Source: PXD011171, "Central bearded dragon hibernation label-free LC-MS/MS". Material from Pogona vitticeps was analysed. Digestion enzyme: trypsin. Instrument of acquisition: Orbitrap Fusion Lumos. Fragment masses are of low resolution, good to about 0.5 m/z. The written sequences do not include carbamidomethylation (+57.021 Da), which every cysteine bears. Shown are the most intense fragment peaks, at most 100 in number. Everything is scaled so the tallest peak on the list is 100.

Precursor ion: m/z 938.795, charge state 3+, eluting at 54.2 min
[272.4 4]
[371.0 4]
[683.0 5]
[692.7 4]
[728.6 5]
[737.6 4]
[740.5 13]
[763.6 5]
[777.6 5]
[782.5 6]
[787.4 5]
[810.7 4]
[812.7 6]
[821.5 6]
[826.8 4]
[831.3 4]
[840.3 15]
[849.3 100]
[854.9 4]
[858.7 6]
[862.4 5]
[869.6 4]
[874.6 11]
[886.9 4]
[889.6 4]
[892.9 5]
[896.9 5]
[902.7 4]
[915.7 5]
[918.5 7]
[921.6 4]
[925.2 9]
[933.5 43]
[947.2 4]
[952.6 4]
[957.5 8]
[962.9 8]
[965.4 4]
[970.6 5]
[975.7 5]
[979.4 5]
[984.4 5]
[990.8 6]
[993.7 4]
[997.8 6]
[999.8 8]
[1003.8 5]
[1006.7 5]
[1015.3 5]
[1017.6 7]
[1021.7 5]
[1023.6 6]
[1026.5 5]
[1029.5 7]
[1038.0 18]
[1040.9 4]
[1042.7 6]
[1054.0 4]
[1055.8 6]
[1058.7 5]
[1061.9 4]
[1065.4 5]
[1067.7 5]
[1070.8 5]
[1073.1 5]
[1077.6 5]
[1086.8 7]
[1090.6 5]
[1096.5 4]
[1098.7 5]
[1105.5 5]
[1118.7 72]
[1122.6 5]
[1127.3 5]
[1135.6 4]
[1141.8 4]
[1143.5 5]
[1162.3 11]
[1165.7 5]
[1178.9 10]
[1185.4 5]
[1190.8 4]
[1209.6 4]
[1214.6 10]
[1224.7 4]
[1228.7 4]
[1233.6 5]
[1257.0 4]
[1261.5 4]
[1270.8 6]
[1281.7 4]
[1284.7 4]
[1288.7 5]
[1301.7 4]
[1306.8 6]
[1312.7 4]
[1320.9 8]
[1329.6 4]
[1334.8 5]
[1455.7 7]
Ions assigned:
787.4 y7
1118.7 y10
1038.0 y18++
740.5 b6
849.3 b14++
1178.9 b20++
1214.6 b21++
1320.9 b23++
Putative IDs:
  KGYFEDRRPSANCDPYAVTEALVR 90%
Mods: only the fixed ones; Calculated monoisotopic mass: 2813.3555 Da; Backbone bonds with an ion: 6 of 23; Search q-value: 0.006; Protein's organism: Pogona vitticeps; Order taken from the database: K1-D6, R7-D14, P15-A17, V18-E20, L22-V23